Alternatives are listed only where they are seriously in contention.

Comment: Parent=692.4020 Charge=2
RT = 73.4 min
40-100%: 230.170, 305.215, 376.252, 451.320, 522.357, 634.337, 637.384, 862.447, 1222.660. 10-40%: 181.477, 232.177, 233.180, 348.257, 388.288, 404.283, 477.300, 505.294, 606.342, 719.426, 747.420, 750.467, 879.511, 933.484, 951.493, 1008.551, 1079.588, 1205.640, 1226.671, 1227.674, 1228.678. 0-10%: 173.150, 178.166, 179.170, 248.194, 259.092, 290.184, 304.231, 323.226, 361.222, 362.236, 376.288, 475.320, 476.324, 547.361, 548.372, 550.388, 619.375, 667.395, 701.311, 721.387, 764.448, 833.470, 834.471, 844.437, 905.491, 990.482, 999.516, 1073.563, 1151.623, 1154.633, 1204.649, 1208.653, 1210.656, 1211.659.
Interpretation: (tmtpro)-AEEIDAK(tmtpro)
Certainty: 99%
Next best: n/a
Molecular formula: C48[13C]14H104N10[15N]4O20; Calculated mass: 1382.7902 Da; Mass error: -0.6 ppm; Share of listed intensity explained: 60%; Cleavages seen: 6 of 6; Observed mass: 1382.789 Da
Identified fragments: 451.320 -> y(1) | 522.357 -> y(2) | 637.384 -> y(3) | 750.467 -> y(4) | 879.511 -> y(5) | 1008.551 -> y(6) | 376.252 -> b(1) | 505.294 -> b(2) | 634.337 -> b(3) | 747.420 -> b(4) | 862.447 -> b(5) | 933.484 -> b(6) | 619.375 -> y(3)-H2O | 844.437 -> b(5)-H2O | 348.257 -> a(1) | 477.300 -> a(2) | 606.342 -> a(3) | 719.426 -> a(4) | 905.491 -> a(6) | 259.092 -> internal EE | 305.215 -> whole tag

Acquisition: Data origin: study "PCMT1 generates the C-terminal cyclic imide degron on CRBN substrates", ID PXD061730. Species listed for the study: Homo sapiens and Mus musculus. Urea lysis, reduction and alkylation, methanol-chloroform precipitation, Lys-C/trypsin digestion, TMTpro 16-plex labelling, high-pH reverse-phase fractionation into 20 pooled fractions, LC-MS/MS on an Orbitrap Eclipse. Conditions of this sample: run type: fraction series; material: hippocampus; tmt channels: wild type and Crbn knockout mice (4 each); fraction: 7. For digestion, trypsin was used. The spectra come from Orbitrap Eclipse, and fragmentation was by HCD.